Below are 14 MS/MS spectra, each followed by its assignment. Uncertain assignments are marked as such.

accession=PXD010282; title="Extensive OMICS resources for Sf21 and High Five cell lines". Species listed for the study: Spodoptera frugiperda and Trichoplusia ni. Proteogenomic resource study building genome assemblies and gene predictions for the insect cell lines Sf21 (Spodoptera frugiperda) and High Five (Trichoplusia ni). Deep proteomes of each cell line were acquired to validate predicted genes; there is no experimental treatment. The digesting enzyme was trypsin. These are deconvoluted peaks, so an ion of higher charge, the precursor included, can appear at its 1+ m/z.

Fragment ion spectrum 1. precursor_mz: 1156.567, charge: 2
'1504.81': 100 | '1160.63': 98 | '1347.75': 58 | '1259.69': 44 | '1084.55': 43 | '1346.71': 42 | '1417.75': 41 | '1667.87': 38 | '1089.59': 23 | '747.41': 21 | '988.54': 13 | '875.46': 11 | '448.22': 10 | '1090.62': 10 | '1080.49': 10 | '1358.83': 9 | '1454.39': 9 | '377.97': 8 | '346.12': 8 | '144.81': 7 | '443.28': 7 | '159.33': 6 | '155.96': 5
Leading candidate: GLTEDEYSASVATLQSLVSGER, near certain
Stretches of unproven order: G1-E6, S16-V18, S19-R22
Identified fragments:
448.22  y4
747.41  y7
875.46  y8
988.54  y9
1089.59  y10
1160.63  y11
1259.69  y12
1346.71  y13
1417.75  y14
1504.81  y15
1667.87  y16

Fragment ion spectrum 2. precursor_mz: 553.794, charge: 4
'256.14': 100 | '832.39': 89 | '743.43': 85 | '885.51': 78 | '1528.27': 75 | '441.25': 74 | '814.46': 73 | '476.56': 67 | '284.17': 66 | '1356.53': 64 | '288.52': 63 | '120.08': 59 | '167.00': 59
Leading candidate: LPFNKTEDPWVAAQAFIHK, toss-up
Identified fragments:
284.17  y2
743.43  y6
814.46  y7
120.08  immonium F

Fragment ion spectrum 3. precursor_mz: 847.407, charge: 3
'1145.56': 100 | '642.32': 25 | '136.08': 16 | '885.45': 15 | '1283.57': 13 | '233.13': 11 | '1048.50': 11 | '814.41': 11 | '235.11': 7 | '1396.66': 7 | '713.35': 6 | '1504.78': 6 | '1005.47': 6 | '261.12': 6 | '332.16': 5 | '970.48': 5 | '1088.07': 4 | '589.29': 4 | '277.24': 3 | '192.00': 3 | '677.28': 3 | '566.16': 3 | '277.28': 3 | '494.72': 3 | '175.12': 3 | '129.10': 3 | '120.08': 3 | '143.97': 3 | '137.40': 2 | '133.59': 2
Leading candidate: KDPEGPYAFYNIPYATAPTGPDR, very likely
Stretches of unproven order: K1-F9, Y10-I12, P18-D22
Identified fragments:
175.12  y1
642.32  y6
713.35  y7
814.41  y8
885.45  y9
1048.50  y10
1145.56  y11
1005.47  b9
494.72  b9-NH3++
233.13  internal-PY-CO
235.11  internal-YA
261.12  internal-PY
332.16  internal-PYA
120.08  immonium F
136.08  immonium Y

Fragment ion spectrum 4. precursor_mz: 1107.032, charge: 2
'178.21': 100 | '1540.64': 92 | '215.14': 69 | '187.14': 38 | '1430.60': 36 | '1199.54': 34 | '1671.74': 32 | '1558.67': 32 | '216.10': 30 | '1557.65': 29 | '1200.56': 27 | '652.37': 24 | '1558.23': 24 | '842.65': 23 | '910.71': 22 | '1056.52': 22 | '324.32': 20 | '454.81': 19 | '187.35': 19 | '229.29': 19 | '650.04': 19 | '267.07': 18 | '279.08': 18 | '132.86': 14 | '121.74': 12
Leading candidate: TLLSQLQDDGSSSNDSSFALK, very likely
Stretches of unproven order: L3-L6, Q7-D9, G10-D15, S16-K21
Identified fragments:
652.37  y6
1199.54  y12
1557.65  y15
1056.52  y20++
215.14  b2
1540.64  y15-NH3
187.14  a2

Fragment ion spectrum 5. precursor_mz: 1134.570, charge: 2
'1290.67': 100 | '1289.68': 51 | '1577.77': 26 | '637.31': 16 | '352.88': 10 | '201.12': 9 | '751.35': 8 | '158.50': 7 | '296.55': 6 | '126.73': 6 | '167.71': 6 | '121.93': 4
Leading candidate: SLISQYTADPTLNINPFSMR, very likely
Stretches of unproven order: S1-L2, I3-D9, P10-L12, N13-I14, P16-R20
Identified fragments:
637.31  y5
751.35  y6
1289.68  y11
201.12  b2
1290.67  b12

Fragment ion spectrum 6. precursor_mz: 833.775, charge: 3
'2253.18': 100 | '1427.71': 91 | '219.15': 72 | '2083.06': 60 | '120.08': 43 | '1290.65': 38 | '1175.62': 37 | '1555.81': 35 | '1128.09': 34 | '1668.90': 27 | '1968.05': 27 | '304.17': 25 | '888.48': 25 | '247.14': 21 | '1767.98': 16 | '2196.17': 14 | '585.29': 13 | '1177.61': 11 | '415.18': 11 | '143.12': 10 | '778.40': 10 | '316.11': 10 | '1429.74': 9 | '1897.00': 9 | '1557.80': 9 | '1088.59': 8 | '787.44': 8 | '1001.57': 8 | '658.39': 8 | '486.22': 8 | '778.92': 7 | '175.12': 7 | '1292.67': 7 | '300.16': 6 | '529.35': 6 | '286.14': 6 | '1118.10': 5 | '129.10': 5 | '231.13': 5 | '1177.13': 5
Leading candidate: FVGIDAEVIKHDSSITEEQLLR, near certain
Stretches of unproven order: F1-V2, Q19-L21
Identified fragments:
175.12  y1
529.35  y4
658.39  y5
787.44  y6
888.48  y7
1001.57  y8
1088.59  y9
1175.62  y10
1290.65  y11
1427.71  y12
1555.81  y13
778.40  y13++
1668.90  y14
1767.98  y15
1897.00  y16
1968.05  y17
2083.06  y18
2196.17  y19
2253.18  y20
247.14  b2
304.17  b3
1118.10  y20-H2O++
219.15  a2
286.14  internal-GID
300.16  internal-IDA
316.11  internal-DAE
415.18  internal-DAEV
120.08  immonium F

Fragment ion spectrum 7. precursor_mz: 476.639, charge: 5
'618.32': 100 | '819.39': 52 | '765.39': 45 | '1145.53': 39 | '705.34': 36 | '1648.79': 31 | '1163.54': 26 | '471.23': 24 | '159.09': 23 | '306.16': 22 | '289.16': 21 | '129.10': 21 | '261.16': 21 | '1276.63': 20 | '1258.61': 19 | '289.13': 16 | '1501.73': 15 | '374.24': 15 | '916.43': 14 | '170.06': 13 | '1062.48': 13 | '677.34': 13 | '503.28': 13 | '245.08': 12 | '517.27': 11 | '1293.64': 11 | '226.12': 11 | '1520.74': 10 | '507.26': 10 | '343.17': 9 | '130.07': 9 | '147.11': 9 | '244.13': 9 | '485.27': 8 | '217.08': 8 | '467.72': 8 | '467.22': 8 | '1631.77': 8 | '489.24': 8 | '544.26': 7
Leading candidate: REGAGPHNWGTLKDEIDELNK, near certain
Stretches of unproven order: R1-G3, A4-G5, P6-H7, W9-G10, K13-D14
Identified fragments:
147.11  y1
261.16  y2
374.24  y3
503.28  y4
618.32  y5
343.17  b3
471.23  b5
705.34  b7
819.39  b8
1062.48  b10
1163.54  b11
1276.63  b12
507.26  b14+++
1648.79  b15
129.10  y1-H2O
244.13  y2-NH3
485.27  y4-H2O
1145.53  b11-H2O
1258.61  b12-H2O
1501.73  b14-H2O
1631.77  b15-NH3
217.08  internal-DE-CO
226.12  internal-AGP
245.08  internal-DE
159.09  immonium W

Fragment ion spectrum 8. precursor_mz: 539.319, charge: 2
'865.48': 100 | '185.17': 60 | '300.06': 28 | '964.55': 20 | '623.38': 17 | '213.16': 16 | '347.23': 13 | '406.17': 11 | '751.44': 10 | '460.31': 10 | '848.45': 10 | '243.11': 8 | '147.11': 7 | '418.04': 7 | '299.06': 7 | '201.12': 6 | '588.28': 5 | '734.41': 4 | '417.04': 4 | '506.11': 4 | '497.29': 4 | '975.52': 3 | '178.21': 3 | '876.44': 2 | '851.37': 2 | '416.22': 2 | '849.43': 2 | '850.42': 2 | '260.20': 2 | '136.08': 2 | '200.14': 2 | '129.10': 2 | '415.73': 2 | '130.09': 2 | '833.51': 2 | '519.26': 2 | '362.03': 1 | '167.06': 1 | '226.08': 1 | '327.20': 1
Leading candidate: LVNQYLSIK, near certain
Stretches of unproven order: none
Identified fragments:
147.11  y1
260.20  y2
347.23  y3
460.31  y4
623.38  y5
751.44  y6
865.48  y7
964.55  y8
213.16  b2
327.20  b3
129.10  y1-H2O
130.09  y1-NH3
734.41  y6-NH3
848.45  y7-NH3
185.17  a2
201.12  internal-LS
243.11  internal-NQ
406.17  internal-NQY
519.26  internal-NQYL
136.08  immonium Y

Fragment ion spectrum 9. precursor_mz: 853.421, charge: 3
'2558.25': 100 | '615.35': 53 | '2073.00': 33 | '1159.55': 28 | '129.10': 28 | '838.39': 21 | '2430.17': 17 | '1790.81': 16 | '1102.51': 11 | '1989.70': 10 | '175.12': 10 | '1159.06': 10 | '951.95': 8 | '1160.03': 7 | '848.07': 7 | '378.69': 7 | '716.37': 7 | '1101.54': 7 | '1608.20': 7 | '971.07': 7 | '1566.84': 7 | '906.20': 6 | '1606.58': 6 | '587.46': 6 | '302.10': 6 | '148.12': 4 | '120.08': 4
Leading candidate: KLDEGLLDEDASNIESVDHFRR, very likely
Stretches of unproven order: G5-L6, L7-D18, H19-R21
Identified fragments:
175.12  y1
615.35  y4
951.95  y16++
2073.00  y18
1101.54  y19++
1159.06  y20++
2430.17  y21
2558.25  p
120.08  immonium F

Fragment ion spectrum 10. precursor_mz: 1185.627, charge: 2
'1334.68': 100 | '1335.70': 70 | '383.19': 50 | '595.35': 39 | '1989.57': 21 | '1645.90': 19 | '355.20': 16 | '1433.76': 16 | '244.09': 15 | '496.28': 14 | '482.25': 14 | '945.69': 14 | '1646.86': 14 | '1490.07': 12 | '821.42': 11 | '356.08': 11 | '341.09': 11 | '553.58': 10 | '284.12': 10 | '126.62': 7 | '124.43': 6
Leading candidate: ENVPEGVIVVPGLDEAISYIEK, toss-up
Identified fragments:
1334.68  y12
1433.76  y13
1645.90  y15
244.09  b2
821.42  b8-NH3
284.12  internal-PEG
383.19  internal-VPEG
496.28  internal-PEGVI
595.35  internal-PEGVIV

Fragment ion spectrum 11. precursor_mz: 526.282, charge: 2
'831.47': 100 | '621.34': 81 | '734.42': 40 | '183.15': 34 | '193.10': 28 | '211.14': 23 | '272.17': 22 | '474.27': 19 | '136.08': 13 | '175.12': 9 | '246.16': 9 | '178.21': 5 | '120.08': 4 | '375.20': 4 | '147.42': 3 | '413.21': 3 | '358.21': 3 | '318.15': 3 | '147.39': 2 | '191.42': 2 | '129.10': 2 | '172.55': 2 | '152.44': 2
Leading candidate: GYPLFVEAR, near certain
Stretches of unproven order: G1-Y2
Identified fragments:
175.12  y1
246.16  y2
375.20  y3
474.27  y4
621.34  y5
734.42  y6
831.47  y7
318.15  b3
193.10  a2
183.15  internal-PL-CO
211.14  internal-PL
358.21  internal-PLF
120.08  immonium F
136.08  immonium Y

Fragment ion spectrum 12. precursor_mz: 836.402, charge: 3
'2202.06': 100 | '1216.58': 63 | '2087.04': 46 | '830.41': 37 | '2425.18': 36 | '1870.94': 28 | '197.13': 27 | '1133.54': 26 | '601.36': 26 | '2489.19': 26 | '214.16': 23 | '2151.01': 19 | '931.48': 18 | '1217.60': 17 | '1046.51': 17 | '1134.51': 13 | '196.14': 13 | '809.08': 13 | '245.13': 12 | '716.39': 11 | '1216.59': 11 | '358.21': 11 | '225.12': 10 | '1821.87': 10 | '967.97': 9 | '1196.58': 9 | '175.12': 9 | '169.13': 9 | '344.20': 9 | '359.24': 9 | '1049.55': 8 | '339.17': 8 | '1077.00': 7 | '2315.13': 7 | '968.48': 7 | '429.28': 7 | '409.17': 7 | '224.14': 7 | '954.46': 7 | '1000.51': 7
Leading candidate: QLDSELERLETM[Oxidation]DTNDLEAIR, near certain
Stretches of unproven order: Q1-L2, S4-E5, E7-M12, T14-N15, L17-E18, A19-I20
Identified fragments:
175.12  y1
359.24  y3
601.36  y5
716.39  y6
931.48  y8
1046.51  y9
1821.87  y15
967.97  y16++
2151.01  y18
1133.54  y19++
1870.94  y16-CH4SO
2202.06  y19-CH4SO
2315.13  y20-CH4SO
224.14  b2-H2O
225.12  b2-NH3
339.17  b3-H2O
954.46  b8-NH3
1196.58  b10-NH3
214.16  a2
830.41  p-H2O+++

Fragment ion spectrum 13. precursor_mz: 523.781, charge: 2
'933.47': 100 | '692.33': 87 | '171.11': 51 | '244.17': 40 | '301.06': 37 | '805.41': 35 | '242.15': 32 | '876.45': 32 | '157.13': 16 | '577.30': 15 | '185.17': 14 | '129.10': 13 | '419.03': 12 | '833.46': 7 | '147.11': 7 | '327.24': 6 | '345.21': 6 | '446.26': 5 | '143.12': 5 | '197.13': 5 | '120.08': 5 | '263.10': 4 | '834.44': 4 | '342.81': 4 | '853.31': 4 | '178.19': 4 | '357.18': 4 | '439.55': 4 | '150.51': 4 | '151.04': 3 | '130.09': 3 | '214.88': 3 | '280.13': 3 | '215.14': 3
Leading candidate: LGAIDMTTPK, near certain
Stretches of unproven order: none
Identified fragments:
147.11  y1
244.17  y2
345.21  y3
446.26  y4
577.30  y5
692.33  y6
805.41  y7
876.45  y8
933.47  y9
171.11  b2
242.15  b3
129.10  y1-H2O
130.09  y1-NH3
143.12  a2
357.18  internal-GAID

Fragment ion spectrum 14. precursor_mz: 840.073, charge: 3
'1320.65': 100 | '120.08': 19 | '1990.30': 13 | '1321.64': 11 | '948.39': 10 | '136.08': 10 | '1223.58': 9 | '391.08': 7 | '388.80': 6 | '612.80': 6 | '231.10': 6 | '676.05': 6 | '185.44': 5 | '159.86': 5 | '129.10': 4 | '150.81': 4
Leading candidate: ETEATGVLYSFPPC[Carbamidomethyl]EFSTELLK, toss-up
Identified fragments:
1223.58  y10
1320.65  y11
231.10  b2
129.10  y1-H2O
120.08  immonium F
136.08  immonium Y